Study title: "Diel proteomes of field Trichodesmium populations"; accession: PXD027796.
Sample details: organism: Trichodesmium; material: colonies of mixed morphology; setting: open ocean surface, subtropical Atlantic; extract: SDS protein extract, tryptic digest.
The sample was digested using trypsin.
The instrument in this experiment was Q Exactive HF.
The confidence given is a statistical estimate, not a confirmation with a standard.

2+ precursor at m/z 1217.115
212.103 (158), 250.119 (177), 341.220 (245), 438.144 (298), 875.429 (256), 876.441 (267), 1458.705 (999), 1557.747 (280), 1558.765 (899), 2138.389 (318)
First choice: LINYC[+57.0215]LVVGGTGPVDEW[+15.9949]GIAGAR
Confidence: 35%
Alternatives: none
Fragment matches: 341.220 b3; 875.429 y8; 876.441 y18-H2O++; 1458.705 y15; 1557.747 y16; 1558.765 b15